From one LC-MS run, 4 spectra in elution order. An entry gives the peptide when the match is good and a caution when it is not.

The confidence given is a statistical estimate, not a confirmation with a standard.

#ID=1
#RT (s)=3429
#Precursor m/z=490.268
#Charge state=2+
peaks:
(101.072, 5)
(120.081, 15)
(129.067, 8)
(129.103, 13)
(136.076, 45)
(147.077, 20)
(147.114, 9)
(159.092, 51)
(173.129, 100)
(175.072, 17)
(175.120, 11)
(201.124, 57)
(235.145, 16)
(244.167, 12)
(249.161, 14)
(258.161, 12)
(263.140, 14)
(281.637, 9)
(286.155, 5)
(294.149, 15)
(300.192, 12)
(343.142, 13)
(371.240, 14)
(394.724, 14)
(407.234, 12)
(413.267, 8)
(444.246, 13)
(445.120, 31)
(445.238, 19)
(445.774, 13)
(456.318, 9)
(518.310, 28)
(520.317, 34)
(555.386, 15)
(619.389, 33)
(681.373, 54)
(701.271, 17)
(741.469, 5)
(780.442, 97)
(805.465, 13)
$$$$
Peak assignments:
| m/z | ion |
|---|---|
| 129.103 | y1-H2O |
| 147.077 | a2 |
| 147.114 | y1 |
| 159.092 | imm W |
| 175.072 | b2 |
| 294.149 | y2 |
| 343.142 | b3-H2O |
| 394.724 | y6-NH3(2+) |
| 407.234 | y3 |
| 456.318 | y4-CH4SO |
| 520.317 | y4 |
| 555.386 | y5-CH4SO |
| 619.389 | y5 |
| 741.469 | y6-CH4SO |
| 805.465 | y6 |
Plausible peptides:
#1 SSWVLLM[+15.9949]K (confidence 0.99)
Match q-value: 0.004
Neutral mass: 978.521 Da
Order taken from the database: none

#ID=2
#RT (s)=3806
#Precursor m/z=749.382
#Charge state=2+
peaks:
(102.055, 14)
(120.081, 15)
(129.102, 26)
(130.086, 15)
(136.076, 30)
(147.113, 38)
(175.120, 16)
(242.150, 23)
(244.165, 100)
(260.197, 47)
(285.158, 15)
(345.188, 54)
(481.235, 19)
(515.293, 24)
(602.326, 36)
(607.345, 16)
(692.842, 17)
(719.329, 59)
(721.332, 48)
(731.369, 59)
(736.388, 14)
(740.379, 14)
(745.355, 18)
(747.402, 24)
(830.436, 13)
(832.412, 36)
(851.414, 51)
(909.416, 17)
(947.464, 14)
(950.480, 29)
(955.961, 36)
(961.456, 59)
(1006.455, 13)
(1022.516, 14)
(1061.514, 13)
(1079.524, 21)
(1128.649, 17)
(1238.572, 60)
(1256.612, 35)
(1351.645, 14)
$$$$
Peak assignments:
| m/z | ion |
|---|---|
| 120.081 | imm F |
| 129.102 | y1-H2O |
| 130.086 | y1-NH3 |
| 147.113 | y1 |
| 242.150 | b2 |
| 260.197 | y2 |
| 692.842 | y13(2+) |
| 740.379 | precursor-H2O(2+) |
| 909.416 | y9 |
| 1022.516 | y10 |
| 1238.572 | b12 |
| 1256.612 | y12 |
| 1351.645 | b13 |
Plausible peptides:
#1 IQSFLGGAPTEDLK + a sodium ion in place of a proton (+21.982 Da) (site open) (confidence 0.40)
#2 something unlisted (confidence 0.60)
Neutral mass: 1496.749 Da

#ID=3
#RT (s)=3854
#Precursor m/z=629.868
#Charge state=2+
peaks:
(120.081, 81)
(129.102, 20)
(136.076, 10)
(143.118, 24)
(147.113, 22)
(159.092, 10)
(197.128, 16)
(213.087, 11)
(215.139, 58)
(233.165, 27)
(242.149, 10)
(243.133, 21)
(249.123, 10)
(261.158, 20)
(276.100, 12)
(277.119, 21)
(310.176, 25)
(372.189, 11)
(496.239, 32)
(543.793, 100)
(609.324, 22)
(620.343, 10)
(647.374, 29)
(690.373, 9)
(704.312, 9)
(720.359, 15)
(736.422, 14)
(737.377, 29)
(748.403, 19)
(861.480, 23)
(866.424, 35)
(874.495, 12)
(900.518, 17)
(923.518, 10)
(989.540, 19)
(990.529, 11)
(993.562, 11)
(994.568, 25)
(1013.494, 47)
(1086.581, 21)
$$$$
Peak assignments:
| m/z | ion |
|---|---|
| 129.102 | a2 |
| 147.113 | y1 |
| 620.343 | y5 |
| 748.403 | y6 |
| 861.480 | y7 |
| 989.540 | y8 |
Plausible peptides:
#1 VGIQIQTLMQK (confidence 0.85)
#2 something unlisted (confidence 0.15)
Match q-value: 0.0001
Neutral mass: 1257.721 Da
Order taken from the database: V1-I3, T7-Q10

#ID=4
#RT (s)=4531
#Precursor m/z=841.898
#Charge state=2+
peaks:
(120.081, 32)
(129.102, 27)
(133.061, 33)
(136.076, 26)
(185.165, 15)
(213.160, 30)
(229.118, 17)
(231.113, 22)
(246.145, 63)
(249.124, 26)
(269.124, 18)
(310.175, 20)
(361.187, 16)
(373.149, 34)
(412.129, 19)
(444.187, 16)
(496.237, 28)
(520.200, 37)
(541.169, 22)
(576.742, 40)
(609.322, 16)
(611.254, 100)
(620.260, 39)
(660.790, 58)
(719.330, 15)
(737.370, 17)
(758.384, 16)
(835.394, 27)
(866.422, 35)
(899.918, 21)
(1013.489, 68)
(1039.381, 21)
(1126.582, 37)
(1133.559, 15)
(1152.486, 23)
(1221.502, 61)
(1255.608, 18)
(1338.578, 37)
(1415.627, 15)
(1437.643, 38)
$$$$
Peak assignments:
| m/z | ion |
|---|---|
| 133.061 | y1 |
| 136.076 | imm Y |
| 185.165 | int. VL-CO |
| 213.160 | int. VL |
| 229.118 | y2-NH3 |
| 246.145 | y2 |
| 520.200 | b8(2+) |
| 576.742 | b9(2+) |
| 611.254 | b10-H2O(2+) |
| 620.260 | b10(2+) |
| 660.790 | b11-H2O(2+) |
| 719.330 | b12(2+) |
| 1039.381 | b8 |
| 1152.486 | b9 |
| 1221.502 | b10-H2O |
| 1338.578 | b11 |
| 1437.643 | b12 |
Plausible peptides:
#1 RM[+15.9949]PC[+57.0215]AEDYLSVVLN (confidence 0.80)
#2 RMP[+15.9949]C[+57.0215]AEDYLSVVLN (confidence 0.05)
Same sequence; the site is what is uncertain.
Neutral mass: 1681.781 Da

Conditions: Taxonomy: Homo sapiens. Sample details: material: tracheal aspirate; clinical group: intubated premature infant with lung injury. The protein sample was treated with trypsin for digestion. Tandem mass spectra were obtained on Q Exactive by means of HCD fragmentation.